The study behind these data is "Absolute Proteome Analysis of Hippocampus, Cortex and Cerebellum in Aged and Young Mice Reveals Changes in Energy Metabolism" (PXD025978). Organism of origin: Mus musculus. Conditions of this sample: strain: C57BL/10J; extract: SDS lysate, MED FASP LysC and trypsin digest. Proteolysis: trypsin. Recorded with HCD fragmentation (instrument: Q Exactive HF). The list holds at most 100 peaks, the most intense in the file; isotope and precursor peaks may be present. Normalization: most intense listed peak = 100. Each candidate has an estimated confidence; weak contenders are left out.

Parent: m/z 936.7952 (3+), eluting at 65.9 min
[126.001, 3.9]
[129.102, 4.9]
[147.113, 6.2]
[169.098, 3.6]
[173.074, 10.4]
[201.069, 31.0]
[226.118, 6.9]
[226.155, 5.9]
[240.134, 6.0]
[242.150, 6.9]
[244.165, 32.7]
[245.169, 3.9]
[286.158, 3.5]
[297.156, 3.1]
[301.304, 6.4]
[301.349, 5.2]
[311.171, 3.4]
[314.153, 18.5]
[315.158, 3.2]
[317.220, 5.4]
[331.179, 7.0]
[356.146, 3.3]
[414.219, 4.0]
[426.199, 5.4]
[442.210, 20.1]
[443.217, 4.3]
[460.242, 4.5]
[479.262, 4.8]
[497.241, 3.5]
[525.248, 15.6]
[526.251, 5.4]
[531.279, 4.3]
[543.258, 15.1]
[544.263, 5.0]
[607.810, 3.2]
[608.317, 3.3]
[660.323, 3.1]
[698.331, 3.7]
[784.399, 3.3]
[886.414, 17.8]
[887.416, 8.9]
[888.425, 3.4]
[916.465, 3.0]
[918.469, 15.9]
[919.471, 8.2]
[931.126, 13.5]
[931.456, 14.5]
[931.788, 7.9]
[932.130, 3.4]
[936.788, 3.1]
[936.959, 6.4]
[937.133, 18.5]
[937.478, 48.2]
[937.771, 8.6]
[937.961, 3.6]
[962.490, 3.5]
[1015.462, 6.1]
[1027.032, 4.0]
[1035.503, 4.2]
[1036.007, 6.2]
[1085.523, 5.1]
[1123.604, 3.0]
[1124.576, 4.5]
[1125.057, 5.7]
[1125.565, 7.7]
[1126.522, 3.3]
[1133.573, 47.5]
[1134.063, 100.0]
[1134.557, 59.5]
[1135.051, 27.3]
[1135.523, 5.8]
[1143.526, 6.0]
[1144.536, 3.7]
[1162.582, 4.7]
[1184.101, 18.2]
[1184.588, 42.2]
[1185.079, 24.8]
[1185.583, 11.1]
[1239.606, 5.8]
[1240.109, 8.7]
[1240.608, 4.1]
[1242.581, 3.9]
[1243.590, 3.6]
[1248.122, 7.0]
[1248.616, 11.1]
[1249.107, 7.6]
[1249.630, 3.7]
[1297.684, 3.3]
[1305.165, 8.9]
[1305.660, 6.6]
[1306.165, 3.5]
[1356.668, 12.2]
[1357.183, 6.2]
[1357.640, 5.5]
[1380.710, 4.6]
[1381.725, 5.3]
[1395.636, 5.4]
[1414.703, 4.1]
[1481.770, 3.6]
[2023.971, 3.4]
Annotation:
* 1133.57 = y21++
* 244.17 = y2
* 201.07 = b2
* 442.21 = b4
* 314.15 = b3
* 1184.10 = y22++
* 886.41 = y8
* 525.25 = b5-H2O
* 543.26 = b5
* 931.46 = precursor-NH3+++ isotope
* 931.13 = precursor-NH3+++
* 1356.67 = b13
* 1248.62 = y23++ isotope
* 173.07 = a2
* 887.42 = y8 isotope
* 1240.11 = y23-NH3++ isotope
* 931.79 = precursor-NH3+++ 2nd isotope
* 1125.57 = y21-NH3++ isotope
* 1249.11 = y23++ 2nd isotope
* 1248.12 = y23++
* 242.15 = internal-LQ
* 1036.01 = y19++ isotope
* 147.11 = y1
* 1015.46 = y9
* 1143.53 = y10
* 226.16 = y2-H2O
* 1239.61 = y23-NH3++
* 1125.06 = y21-NH3++
* 526.25 = b5-H2O isotope
* 544.26 = b5 isotope
* 129.10 = y1-H2O
* 1124.58 = y21-H2O++
* 460.24 = y4
* 531.28 = y5
* 443.22 = b4 isotope
* 1035.50 = y19++
* 1240.61 = y23-NH3++ 2nd isotope
* 414.22 = a4
* 245.17 = y2 isotope
* 1242.58 = y11
* 1144.54 = y10 isotope
* 1243.59 = y11 isotope
* 286.16 = a3
* 932.13 = precursor-NH3+++ 3rd isotope
* 888.43 = y8 2nd isotope
* 356.15 = internal-EPE
* 315.16 = b3 isotope
* 660.32 = y6
Peptide candidates:
- PCLQTPVTSERGSPIVQEPEEASEPK (confident)
Modifications: none | Monoisotopic mass: 2807.3647 Da | Precursor error: -0.3 ppm | Backbone bonds with an ion: 15 of 25 | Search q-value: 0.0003 | Measured neutral mass: 2807.364 Da | Order not shown by the fragments: P1-C2, P6-V7, T8-S13, P14-I15, P19-E20, S23-E24